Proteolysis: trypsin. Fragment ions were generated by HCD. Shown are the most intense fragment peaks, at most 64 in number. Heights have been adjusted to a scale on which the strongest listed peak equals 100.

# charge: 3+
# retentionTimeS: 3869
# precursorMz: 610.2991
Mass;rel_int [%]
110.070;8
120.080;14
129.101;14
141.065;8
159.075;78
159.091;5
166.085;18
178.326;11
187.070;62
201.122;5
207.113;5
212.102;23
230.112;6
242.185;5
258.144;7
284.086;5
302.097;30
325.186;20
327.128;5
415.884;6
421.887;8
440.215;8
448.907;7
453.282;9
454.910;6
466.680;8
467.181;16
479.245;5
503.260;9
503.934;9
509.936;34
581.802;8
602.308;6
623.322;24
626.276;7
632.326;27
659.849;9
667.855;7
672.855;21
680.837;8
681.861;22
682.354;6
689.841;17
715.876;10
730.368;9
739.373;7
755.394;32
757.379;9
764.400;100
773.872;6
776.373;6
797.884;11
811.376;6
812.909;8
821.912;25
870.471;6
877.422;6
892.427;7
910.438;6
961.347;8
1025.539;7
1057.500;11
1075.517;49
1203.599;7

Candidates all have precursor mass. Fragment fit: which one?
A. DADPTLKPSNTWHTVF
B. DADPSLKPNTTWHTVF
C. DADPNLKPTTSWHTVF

C, which is DADPNLKPTTSWHTVF. Number of matched b and y ions: 7 for A, 7 for B and 13 for C.

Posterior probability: 99%
Peaks accounted for: 110.070 is immonium H | 120.080 is immonium F | 159.075 is a2 | 159.091 is immonium W | 166.085 is y1 | 187.070 is b2 | 201.122 is internal TV | 212.102 is internal PN | 242.185 is internal LK | 284.086 is b3-H2O | 302.097 is b3 | 325.186 is internal PNL | 327.128 is internal DPN | 440.215 is internal DPNL | 453.282 is internal PNLK | 503.260 is y4 | 509.936 is y13³⁺ | 602.308 is y10²⁺ | 626.276 is b6 | 715.876 is y12²⁺ | 755.394 is y13-H2O²⁺ | 764.400 is y13²⁺ | 773.872 is b14-H2O²⁺ | 776.373 is y6 | 812.909 is y14-H2O²⁺ | 821.912 is y14²⁺ | 877.422 is y7 | 1057.500 is y9-H2O | 1075.517 is y9 | 1203.599 is y10